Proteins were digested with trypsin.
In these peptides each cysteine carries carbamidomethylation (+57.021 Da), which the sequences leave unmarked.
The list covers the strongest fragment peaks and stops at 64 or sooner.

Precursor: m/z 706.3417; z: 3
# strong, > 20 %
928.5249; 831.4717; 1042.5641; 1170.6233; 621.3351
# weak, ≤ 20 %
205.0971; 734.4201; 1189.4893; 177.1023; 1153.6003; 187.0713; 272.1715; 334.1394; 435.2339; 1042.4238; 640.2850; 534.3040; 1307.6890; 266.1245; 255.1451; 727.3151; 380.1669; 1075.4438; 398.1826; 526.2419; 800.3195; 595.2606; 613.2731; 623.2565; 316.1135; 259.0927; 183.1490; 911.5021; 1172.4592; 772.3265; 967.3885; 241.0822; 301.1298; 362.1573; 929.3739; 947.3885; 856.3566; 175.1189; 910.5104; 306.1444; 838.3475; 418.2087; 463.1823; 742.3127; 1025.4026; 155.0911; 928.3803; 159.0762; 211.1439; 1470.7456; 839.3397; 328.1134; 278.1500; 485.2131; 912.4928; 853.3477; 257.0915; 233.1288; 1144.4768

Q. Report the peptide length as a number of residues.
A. Its length is 18 residues.

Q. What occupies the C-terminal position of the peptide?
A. Arginine (R)

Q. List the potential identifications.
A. FGEESPYHQNPPLSVYPR - 99%

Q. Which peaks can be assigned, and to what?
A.
- y(8), 928.5249
- y(7), 831.4717
- y(9), 1042.5641
- y(10), 1170.6233
- y(5), 621.3351
- b(2), 205.0971
- y(6), 734.4201
- b(10), 1189.4893
- a(2), 177.1023
- y(10)-NH3, 1153.6003
- int GE, 187.0713
- y(2), 272.1715
- b(3), 334.1394
- y(3), 435.2339
- int PYHQN, 640.2850
- y(4), 534.3040
- y(11), 1307.6890
- int HQ, 266.1245
- y(2)-NH3, 255.1451
- int HQN, 380.1669
- b(9), 1075.4438
- int PYH, 398.1826
- int PYHQ, 526.2419
- int GEE, 316.1135
- int EE, 259.0927
- int PL-CO, 183.1490
- y(8)-NH3, 911.5021
- b(10)-NH3, 1172.4592
- int EE-H2O, 241.0822
- int YH, 301.1298
- b(8)-H2O, 929.3739
- b(8), 947.3885
- y(1), 175.1189
- y(8)-H2O, 910.5104
- a(3), 306.1444
- y(3)-NH3, 418.2087
- b(4), 463.1823
- int GE-CO, 159.0762
- int PL, 211.1439
- y(12), 1470.7456
- int SPYH, 485.2131